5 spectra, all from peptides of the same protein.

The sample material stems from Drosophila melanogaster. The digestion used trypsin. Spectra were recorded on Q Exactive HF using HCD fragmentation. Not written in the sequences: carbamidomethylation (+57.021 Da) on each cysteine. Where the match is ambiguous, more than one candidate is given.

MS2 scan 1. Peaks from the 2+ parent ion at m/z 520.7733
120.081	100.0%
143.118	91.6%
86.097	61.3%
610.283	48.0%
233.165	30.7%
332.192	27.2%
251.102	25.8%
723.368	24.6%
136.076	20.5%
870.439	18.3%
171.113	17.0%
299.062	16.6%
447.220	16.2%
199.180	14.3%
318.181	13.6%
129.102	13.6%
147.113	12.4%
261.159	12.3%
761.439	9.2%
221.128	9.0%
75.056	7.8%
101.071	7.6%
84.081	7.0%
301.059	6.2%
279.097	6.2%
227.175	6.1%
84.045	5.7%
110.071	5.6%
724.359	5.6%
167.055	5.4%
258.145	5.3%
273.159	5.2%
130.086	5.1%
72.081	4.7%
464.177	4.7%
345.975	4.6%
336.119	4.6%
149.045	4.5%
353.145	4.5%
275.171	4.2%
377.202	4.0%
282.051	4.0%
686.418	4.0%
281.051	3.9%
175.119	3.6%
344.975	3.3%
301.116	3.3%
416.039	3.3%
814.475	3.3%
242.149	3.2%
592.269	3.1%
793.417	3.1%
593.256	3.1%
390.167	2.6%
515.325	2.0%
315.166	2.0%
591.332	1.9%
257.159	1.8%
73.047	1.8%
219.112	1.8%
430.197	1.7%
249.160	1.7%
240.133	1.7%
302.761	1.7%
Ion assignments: 147.113 y1+, 275.171 y2+, 332.192 y3+, 447.220 y4+, 610.283 y5+, 723.368 y6+, 870.439 y7+, 171.113 b2+, 318.181 b3+, 129.102 y1-H2O+, 130.086 y1-NH3+, 257.159 y2-H2O+, 258.145 y2-NH3+, 315.166 y3-NH3+, 430.197 y4-NH3+, 592.269 y5-H2O+, 593.256 y5-NH3+, 143.118 a2+, 233.165 int. IF-CO, 251.102 int. YD-CO, 261.159 int. IF, 279.097 int. YD, 301.116 int. DGQ, 336.119 int. YDG, 464.177 int. YDGQ, 84.045 imm Q-NH3, 84.081 imm K-NH3, 86.097 imm L/I, 101.071 imm Q, 120.081 imm F, 136.076 imm Y
Possible identities:
* GIFLYDGQK	0.99

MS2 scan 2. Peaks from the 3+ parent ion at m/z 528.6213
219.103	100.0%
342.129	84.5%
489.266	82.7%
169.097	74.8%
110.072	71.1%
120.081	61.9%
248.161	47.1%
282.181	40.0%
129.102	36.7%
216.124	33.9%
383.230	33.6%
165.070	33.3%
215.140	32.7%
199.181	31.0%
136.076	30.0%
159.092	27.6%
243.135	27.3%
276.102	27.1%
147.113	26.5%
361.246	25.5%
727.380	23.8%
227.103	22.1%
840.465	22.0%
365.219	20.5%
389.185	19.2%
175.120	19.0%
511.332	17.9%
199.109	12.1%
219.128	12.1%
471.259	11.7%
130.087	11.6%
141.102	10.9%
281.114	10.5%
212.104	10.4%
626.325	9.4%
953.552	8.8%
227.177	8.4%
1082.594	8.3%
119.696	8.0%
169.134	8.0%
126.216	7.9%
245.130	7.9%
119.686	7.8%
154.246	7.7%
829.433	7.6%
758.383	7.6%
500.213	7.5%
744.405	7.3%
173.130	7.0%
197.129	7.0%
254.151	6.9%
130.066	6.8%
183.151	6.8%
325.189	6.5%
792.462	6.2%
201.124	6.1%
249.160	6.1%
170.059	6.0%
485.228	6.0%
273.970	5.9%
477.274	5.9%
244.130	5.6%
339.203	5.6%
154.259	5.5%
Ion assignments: 147.113 y1+, 489.266 y5+, 626.325 y6+, 727.380 y7+, 840.465 y8+, 953.552 y9+, 477.274 y9++, 1082.594 y10+, 276.102 b2+, 389.185 b3+, 744.405 b6+, 129.102 y1-H2O+, 130.087 y1-NH3+, 159.092 y3-H2O++, 471.259 y5-H2O+, 212.104 b2-CH4SO+, 325.189 b3-CH4SO+, 110.072 imm H
Possible identities:
* M(ox)QLLEIITHPGTSK	0.99

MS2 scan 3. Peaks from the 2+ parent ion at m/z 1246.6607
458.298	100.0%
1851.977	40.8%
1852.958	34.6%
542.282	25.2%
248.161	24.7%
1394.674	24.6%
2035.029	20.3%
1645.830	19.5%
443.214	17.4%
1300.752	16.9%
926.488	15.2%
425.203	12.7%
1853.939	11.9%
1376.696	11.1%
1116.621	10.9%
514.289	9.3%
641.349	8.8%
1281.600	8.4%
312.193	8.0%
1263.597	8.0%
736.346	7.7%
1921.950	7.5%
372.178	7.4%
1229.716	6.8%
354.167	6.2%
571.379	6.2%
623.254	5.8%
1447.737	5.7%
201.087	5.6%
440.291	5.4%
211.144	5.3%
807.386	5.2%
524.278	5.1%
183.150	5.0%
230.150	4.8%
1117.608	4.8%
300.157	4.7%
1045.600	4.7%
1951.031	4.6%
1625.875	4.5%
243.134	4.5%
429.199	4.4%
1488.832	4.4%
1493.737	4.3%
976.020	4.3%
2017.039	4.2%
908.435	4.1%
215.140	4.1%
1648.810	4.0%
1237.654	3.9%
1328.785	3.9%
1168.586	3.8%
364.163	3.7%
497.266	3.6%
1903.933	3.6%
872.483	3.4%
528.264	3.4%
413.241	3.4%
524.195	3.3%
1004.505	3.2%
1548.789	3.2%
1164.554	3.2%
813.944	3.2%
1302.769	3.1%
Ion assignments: 248.161 y2+, 458.298 y4+, 571.379 y5+, 1045.600 y10+, 1116.621 y11+, 1229.716 y12+, 1328.785 y13+, 1488.832 y14+, 1625.875 y15+, 1851.977 y17+, 926.488 y17++, 1951.031 y18+, 976.020 y18++, 243.134 b2+, 372.178 b3+, 443.214 b4+, 542.282 b5+, 641.349 b6+, 1004.505 b9+, 1164.554 b10+, 1263.597 b11+, 1376.696 b12+, 1447.737 b13+, 1548.789 b14+, 1921.950 b18+, 2035.029 b19+, 230.150 y2-H2O+, 440.291 y4-H2O+, 354.167 b3-H2O+, 425.203 b4-H2O+, 524.278 b5-H2O+, 1903.933 b18-H2O+, 2017.039 b19-H2O+, 215.140 a2+, 514.289 a5+, 1237.654 prec-H2O++, 183.150 int. IP-CO, 201.087 int. EA, 211.144 int. IP, 300.157 int. EAV, 312.193 int. PIT, 364.163 int. PEH, 413.241 int. LEAV, 524.195 int. PEHC, 736.346 int. PEHCVI
Possible identities:
* ELEAVVPEHCVIATNTSAIPITK	0.99

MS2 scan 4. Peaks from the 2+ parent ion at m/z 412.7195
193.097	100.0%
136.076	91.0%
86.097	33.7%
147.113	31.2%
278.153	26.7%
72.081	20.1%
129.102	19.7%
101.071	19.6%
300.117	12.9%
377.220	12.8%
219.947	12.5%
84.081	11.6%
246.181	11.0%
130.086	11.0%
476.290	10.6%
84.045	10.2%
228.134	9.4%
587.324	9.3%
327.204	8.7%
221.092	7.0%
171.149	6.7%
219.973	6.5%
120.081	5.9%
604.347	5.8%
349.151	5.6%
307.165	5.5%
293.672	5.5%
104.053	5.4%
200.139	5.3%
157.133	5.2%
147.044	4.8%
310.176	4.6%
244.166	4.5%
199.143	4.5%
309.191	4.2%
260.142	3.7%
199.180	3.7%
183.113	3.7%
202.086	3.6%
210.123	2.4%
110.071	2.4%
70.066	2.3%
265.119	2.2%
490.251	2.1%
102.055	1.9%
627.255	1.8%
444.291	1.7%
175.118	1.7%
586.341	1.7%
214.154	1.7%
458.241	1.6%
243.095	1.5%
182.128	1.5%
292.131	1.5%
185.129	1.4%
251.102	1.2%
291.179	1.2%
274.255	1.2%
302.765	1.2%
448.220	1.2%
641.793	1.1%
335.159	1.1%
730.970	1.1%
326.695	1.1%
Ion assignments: 147.113 y1+, 278.153 y2+, 377.220 y3+, 476.290 y4+, 604.347 y5+, 221.092 b2+, 349.151 b3+, 448.220 b4+, 129.102 y1-H2O+, 130.086 y1-NH3+, 260.142 y2-H2O+, 587.324 y5-NH3+, 193.097 a2+, 171.149 int. VV-CO, 199.143 int. VV, 200.139 int. QV-CO, 228.134 int. QV, 292.131 int. YQ, 327.204 int. QVV, 458.241 int. QVVM, 72.081 imm V, 84.045 imm Q-NH3, 84.081 imm K-NH3, 101.071 imm Q, 104.053 imm M, 136.076 imm Y
Possible identities:
* GYQVVMK	0.99

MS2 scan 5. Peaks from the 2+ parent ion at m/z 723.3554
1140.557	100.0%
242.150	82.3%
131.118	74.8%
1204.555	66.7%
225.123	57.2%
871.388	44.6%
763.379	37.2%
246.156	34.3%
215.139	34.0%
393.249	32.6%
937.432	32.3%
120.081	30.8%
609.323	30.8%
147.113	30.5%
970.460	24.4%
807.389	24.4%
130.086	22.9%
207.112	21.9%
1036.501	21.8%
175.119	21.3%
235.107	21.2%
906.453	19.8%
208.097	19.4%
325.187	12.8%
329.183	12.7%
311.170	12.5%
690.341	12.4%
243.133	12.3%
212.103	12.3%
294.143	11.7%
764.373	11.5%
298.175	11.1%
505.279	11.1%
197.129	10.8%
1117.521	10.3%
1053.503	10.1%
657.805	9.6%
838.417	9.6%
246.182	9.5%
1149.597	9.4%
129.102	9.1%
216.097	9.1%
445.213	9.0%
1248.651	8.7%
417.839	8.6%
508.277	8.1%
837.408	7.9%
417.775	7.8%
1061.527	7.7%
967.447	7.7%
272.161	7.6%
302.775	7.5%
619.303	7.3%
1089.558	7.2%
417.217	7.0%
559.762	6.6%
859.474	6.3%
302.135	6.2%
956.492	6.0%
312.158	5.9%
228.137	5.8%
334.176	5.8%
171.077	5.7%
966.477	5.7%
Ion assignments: 147.113 y1+, 246.182 y2+, 393.249 y3+, 508.277 y4+, 609.323 y5+, 871.388 y7+, 970.460 y8+, 1117.521 y9+, 1204.555 y10+, 242.150 b2+, 329.183 b3+, 129.102 y1-H2O+, 130.086 y1-NH3+, 807.389 y7-CH4SO+, 906.453 y8-CH4SO+, 1140.557 y10-CH4SO+, 657.805 y11-H2O++, 225.123 b2-NH3+, 311.170 b3-H2O+, 312.158 b3-NH3+, 334.176 int. SFV, 120.081 imm F
Possible identities:
* IQSFVM(ox)DTDFVK	0.99
Another precursor seems to contribute: TPVLVGEYLNGER [z=2] - 175.119 y1+, 298.175 b3+, 937.432 y8+, 1036.501 y9+, 1149.597 y10+, 1248.651 y11+

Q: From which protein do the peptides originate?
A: Trifunctional enzyme subunit alpha, mitochondrial (Mtpalpha, Q9V397).

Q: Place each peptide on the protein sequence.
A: IQSFVMDTDFVK (280-291), GYQVVMK (396-402), ELEAVVPEHCVIATNTSAIPITK (473-495), MQLLEIITHPGTSK (518-531), GIFLYDGQK (647-655).

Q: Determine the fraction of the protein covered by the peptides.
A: Coverage 8% (65/783 residues).